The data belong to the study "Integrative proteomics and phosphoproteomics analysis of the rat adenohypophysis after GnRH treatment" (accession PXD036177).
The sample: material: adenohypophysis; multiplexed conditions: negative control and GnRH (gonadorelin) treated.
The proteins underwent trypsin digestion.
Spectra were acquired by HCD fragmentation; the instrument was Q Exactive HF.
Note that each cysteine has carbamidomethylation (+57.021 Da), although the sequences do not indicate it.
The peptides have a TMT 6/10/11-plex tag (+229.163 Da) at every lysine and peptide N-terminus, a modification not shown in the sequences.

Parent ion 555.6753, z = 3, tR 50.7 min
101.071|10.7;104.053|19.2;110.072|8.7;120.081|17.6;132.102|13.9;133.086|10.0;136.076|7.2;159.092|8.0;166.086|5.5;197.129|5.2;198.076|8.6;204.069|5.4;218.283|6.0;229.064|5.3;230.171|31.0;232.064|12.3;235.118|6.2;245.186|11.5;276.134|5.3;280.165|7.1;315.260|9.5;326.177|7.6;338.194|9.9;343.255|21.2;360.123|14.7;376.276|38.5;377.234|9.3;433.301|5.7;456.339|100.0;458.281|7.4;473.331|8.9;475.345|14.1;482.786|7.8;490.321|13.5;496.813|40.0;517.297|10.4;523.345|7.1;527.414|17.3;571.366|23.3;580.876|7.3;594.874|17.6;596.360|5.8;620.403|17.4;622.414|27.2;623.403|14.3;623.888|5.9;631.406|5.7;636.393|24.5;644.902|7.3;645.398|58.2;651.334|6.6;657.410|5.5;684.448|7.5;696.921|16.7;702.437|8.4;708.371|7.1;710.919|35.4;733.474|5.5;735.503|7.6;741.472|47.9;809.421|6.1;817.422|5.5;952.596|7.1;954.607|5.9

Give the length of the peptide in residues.
The peptide is 10 residues long.

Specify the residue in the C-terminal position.
Leucine or isoleucine (L/I).

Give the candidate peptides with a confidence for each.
{"YLEKPVTMLL": "95%"}

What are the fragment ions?
- 104.053: imm(M)
- 132.102: y(1)
- 136.076: imm(Y)
- 230.171: whole tag
- 245.186: y(2)
- 496.813: b(4)++
- 594.874: b(6)++
- 636.393: b(7)-H2O++
- 645.398: b(7)++
- 710.919: b(8)++